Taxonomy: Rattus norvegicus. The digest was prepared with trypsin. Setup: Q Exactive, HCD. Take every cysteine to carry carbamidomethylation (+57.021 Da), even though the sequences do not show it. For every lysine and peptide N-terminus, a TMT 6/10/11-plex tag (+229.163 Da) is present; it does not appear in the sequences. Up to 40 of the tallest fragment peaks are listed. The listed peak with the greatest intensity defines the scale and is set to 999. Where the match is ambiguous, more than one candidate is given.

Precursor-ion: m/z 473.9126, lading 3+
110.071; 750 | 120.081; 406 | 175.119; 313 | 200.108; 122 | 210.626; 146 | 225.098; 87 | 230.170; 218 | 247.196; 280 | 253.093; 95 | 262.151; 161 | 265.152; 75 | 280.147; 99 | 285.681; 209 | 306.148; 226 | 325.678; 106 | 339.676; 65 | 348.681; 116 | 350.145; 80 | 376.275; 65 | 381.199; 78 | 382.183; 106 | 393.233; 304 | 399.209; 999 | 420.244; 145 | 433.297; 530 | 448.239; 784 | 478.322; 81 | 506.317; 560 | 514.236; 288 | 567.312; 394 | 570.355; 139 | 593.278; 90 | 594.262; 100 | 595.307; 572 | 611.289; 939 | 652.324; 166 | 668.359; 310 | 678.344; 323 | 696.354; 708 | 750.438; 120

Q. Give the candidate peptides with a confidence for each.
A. W(+31.99)FTIPDHSR
Assignment confidence: 0.90

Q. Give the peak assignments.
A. 110.07 -> H immonium, 120.08 -> F immonium, 175.12 -> y1, 200.11 -> y3++, 225.10 -> HS internal, 230.17 -> cleaved tag, 253.09 -> DH internal, 262.15 -> y2, 306.15 -> y5++, 350.15 -> PDH internal, 381.20 -> y3-H2O, 382.18 -> y3-NH3, 399.21 -> y3, 420.24 -> a1, 448.24 -> b1, 514.24 -> y4, 567.31 -> a2, 593.28 -> y5-H2O, 594.26 -> y5-NH3, 595.31 -> b2, 611.29 -> y5, 668.36 -> a3, 678.34 -> b3-H2O, 696.35 -> b3